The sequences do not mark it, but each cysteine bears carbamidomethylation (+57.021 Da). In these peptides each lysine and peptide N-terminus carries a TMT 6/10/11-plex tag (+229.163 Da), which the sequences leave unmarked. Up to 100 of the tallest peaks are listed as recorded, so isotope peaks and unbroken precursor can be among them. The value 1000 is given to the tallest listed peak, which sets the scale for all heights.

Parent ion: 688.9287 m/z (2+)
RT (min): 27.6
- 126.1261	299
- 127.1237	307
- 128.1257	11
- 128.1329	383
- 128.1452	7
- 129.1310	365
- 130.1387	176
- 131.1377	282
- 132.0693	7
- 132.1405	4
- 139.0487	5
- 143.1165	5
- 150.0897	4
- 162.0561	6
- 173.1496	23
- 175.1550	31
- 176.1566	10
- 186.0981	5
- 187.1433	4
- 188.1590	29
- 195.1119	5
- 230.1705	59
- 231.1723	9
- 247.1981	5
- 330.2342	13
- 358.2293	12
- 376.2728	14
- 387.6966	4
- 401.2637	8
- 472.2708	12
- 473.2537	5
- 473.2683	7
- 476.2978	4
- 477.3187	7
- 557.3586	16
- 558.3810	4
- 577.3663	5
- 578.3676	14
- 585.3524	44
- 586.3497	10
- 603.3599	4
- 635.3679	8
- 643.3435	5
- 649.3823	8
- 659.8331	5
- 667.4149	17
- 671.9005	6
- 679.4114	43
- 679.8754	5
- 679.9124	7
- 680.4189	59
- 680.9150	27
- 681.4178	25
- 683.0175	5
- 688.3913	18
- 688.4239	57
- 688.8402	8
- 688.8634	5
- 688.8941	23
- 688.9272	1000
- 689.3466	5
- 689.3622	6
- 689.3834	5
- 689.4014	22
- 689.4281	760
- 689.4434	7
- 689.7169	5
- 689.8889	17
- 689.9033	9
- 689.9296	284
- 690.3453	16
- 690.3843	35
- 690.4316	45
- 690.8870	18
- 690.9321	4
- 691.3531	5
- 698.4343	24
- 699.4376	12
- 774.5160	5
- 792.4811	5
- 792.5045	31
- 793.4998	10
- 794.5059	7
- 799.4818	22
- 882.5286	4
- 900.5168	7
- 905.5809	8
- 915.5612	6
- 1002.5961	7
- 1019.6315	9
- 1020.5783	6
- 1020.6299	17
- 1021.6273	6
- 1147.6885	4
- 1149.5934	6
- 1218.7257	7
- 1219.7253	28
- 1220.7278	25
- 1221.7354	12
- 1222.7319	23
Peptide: QNILTTTK
Probability: 0.99
Next best: n/a
Modified residues: only the fixed ones | Elemental formula: C55[13C]8H111N13[15N]2O18 | Calculated monoisotopic mass: 1375.8441 Da | Mass error: -0.9 ppm | Explained intensity: 65% | Cleavages seen: 7 of 7 | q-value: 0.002 | Protein match: Small ribosomal subunit protein uS3c (rps3, A0A0S2ICY2) | Measured neutral mass: 1375.843 Da | Order taken from the database: none
Annotation:
* 376.2728 = y1 +K
* 477.3187 = y2 +T
* 578.3676 = y3 +T
* 679.4114 = y4 +T
* 792.5045 = y5 +L
* 905.5809 = y6 +I
* 1019.6315 = y7 +N
* 358.2293 = b1 +Q
* 472.2708 = b2 +N
* 585.3524 = b3 +I
* 698.4343 = b4 +L
* 799.4818 = b5 +T
* 900.5168 = b6 +T
* 1002.5961 = y7-17
* 882.5286 = b6-18
* 330.2342 = a1
* 557.3586 = a3
* 680.4189 = precursor-17^2+
* 688.9272 = precursor^2+
* 230.1705 = cleaved tag
* 126.1261 = tag reporter
* 127.1237 = tag reporter
* 128.1257 = tag reporter
* 128.1329 = tag reporter
* 129.1310 = tag reporter
* 130.1387 = tag reporter
* 131.1377 = tag reporter
* 132.1405 = tag reporter isotope
* 231.1723 = cleaved tag isotope
* 680.9150 = precursor-17^2+ isotope
* 681.4178 = precursor-17^2+ 2nd isotope
* 699.4376 = b4 isotope

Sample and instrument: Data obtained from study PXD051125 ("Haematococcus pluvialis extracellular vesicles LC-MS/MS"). Sample conditions: organism: Haematococcus pluvialis; material: extracellular vesicles from culture medium; treatment: high light (350 µmol/m2/s) and sodium acetate (45 mM) stress; extract: exosome protein extraction kit, tryptic peptides; method: TMT labelling, HPLC fractionation, LC-MS/MS. Proteolysis: trypsin.